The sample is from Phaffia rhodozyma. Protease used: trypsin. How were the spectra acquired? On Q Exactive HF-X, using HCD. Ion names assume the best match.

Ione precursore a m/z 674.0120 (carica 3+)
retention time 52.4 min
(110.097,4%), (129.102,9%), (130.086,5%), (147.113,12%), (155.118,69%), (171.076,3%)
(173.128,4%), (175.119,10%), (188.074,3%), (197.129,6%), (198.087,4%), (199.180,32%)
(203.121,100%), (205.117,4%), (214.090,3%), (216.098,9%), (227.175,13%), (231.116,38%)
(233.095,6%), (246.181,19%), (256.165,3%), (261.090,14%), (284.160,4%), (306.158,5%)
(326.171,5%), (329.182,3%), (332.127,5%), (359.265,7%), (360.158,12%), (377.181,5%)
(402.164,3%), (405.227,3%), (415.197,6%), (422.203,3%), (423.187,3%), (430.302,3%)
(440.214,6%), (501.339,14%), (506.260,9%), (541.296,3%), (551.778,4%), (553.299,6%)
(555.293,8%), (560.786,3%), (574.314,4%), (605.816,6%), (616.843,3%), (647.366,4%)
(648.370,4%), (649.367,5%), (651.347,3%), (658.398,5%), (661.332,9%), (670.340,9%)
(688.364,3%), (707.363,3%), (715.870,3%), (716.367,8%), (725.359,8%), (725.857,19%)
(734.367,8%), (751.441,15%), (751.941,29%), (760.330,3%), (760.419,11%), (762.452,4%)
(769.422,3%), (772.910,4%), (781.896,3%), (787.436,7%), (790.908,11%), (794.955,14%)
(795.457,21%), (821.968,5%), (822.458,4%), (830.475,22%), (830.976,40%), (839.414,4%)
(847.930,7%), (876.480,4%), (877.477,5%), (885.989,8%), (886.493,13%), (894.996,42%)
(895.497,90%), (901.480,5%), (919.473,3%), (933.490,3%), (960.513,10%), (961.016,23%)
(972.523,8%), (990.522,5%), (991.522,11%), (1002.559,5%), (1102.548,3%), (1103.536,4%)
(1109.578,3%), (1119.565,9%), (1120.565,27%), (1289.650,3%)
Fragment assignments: {"y1": 175.119, "y4": 658.398, "y5": 787.436, "y6": 901.480, "y7": 972.523, "y8": 1109.578, "y8²⁺": 555.293, "y9²⁺": 605.816, "y10²⁺": 670.340, "y11²⁺": 734.367, "y12²⁺": 790.908, "y13²⁺": 847.930, "b3": 326.171, "b4": 440.214, "b5": 553.299, "y5-H2O": 769.422, "y10-H2O²⁺": 661.332, "y11-H2O²⁺": 725.359, "y11-NH3²⁺": 725.857, "y13-NH3²⁺": 839.414, "b4-H2O": 422.203, "b4-NH3": 423.187, "a2": 197.129}
Best candidate: (pyro)-QLTNLQETHANEK(gg)QLR
Confidence: 0.99
Not ruled out: -
Formula: C84H138N28O30 | Precursor error: +0.4 ppm | Explained intensity: 15% | Backbone bonds with an ion: 11 of 15 | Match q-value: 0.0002 | Species: Phaffia rhodozyma | Neutral mass: 2019.014 Da